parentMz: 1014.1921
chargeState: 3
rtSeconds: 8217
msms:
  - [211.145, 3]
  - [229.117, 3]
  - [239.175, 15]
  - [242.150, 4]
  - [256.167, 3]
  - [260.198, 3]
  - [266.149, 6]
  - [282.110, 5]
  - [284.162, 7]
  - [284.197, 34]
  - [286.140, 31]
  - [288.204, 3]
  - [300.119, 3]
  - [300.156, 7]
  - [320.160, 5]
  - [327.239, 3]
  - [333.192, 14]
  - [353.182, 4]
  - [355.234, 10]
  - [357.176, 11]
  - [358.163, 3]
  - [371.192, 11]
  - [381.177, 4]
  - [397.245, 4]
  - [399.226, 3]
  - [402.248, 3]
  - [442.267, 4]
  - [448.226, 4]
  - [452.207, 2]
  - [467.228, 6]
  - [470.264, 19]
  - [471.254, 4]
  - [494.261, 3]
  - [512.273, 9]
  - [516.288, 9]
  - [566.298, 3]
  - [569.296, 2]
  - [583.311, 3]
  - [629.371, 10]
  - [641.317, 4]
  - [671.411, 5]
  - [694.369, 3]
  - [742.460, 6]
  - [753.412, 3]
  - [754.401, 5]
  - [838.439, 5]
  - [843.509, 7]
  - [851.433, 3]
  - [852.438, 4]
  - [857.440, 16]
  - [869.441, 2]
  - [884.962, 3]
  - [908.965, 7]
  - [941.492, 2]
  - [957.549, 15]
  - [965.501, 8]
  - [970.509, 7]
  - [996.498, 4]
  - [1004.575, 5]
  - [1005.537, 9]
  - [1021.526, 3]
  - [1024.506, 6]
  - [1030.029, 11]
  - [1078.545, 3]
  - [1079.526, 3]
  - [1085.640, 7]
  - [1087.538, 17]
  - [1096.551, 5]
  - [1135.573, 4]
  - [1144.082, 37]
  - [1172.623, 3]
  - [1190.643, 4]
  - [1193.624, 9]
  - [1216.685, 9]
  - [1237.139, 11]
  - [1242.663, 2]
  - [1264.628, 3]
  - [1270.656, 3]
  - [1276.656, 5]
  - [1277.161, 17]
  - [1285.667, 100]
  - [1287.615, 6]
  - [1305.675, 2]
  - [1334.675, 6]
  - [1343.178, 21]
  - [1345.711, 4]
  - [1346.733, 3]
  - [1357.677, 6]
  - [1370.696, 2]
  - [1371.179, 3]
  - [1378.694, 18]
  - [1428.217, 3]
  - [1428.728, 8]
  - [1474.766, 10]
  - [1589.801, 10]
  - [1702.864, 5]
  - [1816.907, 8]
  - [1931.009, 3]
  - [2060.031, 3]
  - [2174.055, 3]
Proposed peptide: LAVADPSVLDELS(+27.99)LDEEMKNTLLNNIR
Confidence in the match: 0.85
PTMs: formylation on S13 | Elemental formula: C130H218N34O47S | Theoretical neutral mass: 3039.5434 Da | Precursor error: +3.6 ppm | Cleavages seen: 20 of 26 | Measured neutral mass: 3039.554 Da
Peak annotations: 284.197 b3; 286.140 int VAD; 470.264 b5; 1277.161 y22-H2O(2+); 957.549 y8; 357.176 int AVAD; 1589.801 y13; 355.234 b4; 629.371 y5; 1474.766 y12; 516.288 y4; 512.273 int PSVLD; 1216.685 y10; 1428.728 y25(2+); 1085.640 y9; 843.509 y7; 284.162 int PSV; 266.149 int PSV-H2O; 1334.675 y23-H2O(2+); 742.460 y6; 1702.864 y14; 282.110 int DPS-H2O; 1345.711 y11; 242.150 int AVA; 1135.573 y19-H2O(2+); 442.267 a5; 641.317 int PSVLDE; 397.245 int PSVL; 1021.526 y17-H2O(2+); 753.412 b8; 1079.526 y18-NH3(2+); 327.239 a4; 402.248 y3; 288.204 y2; 358.163 int LDE; 300.119 int DPS; 1931.009 y16; 2060.031 y17; 1370.696 y24-NH3(2+)

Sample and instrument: Sample from Nematostella vectensis. For digestion, trypsin was used. Precursors were fragmented using HCD; instrument: Q Exactive.